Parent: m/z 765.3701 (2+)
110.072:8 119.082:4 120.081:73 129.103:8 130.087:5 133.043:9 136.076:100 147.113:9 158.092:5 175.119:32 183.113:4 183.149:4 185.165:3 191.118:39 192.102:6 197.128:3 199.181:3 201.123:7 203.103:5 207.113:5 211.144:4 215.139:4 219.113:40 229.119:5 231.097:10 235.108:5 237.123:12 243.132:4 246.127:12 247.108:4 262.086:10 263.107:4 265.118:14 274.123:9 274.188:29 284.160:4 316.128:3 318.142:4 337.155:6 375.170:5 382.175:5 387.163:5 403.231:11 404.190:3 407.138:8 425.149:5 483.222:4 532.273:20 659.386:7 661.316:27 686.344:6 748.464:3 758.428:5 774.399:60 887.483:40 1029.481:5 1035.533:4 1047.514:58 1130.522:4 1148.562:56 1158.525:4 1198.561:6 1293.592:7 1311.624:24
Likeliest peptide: FAYTC[+57.0215]ILEEEVR
Probability: 99%
Alternatives: nothing close
Mods: carbamidomethylation on C5
Chemical formula: C68H104N16O22S
Calculated monoisotopic mass: 1528.7232 Da
Mass error: +1.6 ppm
Explained intensity: 83%
Ion assignments:
110.072 8 none
119.082 4 none
120.081 73 imm. F
129.103 8 none
130.087 5 none
133.043 9 imm. C(cam)
136.076 100 imm. Y
147.113 9 none
158.092 5 y_1-NH3
175.119 32 y_1
183.113 4 none
183.149 4 none
185.165 3 none
191.118 39 a_2
192.102 6 none
197.128 3 none
199.181 3 none
201.123 7 int(EV-CO)
203.103 5 none
207.113 5 int(AY-CO)
211.144 4 none
215.139 4 int(LE-CO)
219.113 40 b_2
229.119 5 int(EV)
231.097 10 none
235.108 5 int(AY)
237.123 12 int(YT-CO)
243.132 4 int(LE)
246.127 12 int(C[+57.0215]I-CO)
247.108 4 int(YT-H2O)
262.086 10 int(TC[+57.0215])
263.107 4 none
265.118 14 int(YT)
274.123 9 int(C[+57.0215]I)
274.188 29 y_2
284.160 4 none
316.128 3 none
318.142 4 none
337.155 6 none
375.170 5 int(TC[+57.0215]I)
382.175 5 b_3
387.163 5 none
403.231 11 y_3
404.190 3 none
407.138 8 int(YTC[+57.0215]-H2O)
425.149 5 int(YTC[+57.0215])
483.222 4 b_4
532.273 20 y_4
659.386 7 none
661.316 27 y_5
686.344 6 none
748.464 3 none
758.428 5 none
774.399 60 y_6
887.483 40 y_7
1029.481 5 none
1035.533 4 none
1047.514 58 y_8
1130.522 4 none
1148.562 56 y_9
1158.525 4 none
1198.561 6 none
1293.592 7 none
1311.624 24 y_10

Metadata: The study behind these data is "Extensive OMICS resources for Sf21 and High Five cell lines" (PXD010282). The study's record names Spodoptera frugiperda and Trichoplusia ni. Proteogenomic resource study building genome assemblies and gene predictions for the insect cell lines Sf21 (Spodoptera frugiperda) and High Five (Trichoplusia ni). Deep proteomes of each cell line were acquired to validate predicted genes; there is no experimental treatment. Sample details: strain: Sf21; material: cells; extract: tryptic peptides, high pH reversed-phase prefractionated; method: MaxQuant Andromeda peak list, HCD FTMS. The protease used was trypsin. Peaks come from MaxQuant's processed lists, in which most multiply charged fragments are given as 1+.